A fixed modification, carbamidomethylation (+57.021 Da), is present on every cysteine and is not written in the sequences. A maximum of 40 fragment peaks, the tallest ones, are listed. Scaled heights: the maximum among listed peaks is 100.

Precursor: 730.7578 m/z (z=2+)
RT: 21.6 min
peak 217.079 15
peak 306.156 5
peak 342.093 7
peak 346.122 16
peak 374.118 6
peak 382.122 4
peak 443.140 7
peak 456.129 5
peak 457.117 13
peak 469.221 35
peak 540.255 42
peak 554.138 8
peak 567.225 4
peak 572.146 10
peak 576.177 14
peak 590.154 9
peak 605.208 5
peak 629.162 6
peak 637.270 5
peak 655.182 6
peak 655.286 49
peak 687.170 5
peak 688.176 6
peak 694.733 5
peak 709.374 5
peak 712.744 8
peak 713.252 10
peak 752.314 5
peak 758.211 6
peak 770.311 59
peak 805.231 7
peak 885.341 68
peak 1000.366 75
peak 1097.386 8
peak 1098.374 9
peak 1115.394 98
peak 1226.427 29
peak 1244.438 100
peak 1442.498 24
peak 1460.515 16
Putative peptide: SEEDDDDDAYMR
How sure: firm
Modifications: none; Elemental formula: C56H81N15O29S; Monoisotopic mass: 1459.5045 Da; Error: -2.4 ppm; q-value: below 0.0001; Neutral mass: 1459.501 Da
Peaks accounted for: 217.079: b2 | 306.156: y2 | 346.122: b3 | 374.118: int. EED | 443.140: b4-H2O | 469.221: y3 | 540.255: y4 | 576.177: b5 | 637.270: y5-H2O | 655.286: y5 | 752.314: y6-H2O | 770.311: y6 | 885.341: y7 | 1000.366: y8 | 1097.386: y9-H2O | 1098.374: y9-NH3 | 1115.394: y9 | 1226.427: y10-H2O | 1244.438: y10 | 1460.515: parent

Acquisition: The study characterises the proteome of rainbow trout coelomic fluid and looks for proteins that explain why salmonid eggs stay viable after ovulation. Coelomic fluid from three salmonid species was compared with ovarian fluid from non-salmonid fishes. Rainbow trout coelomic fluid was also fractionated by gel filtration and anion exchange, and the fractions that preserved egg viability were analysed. Protein digestion was performed with trypsin. Spectrometer: timsTOF Pro.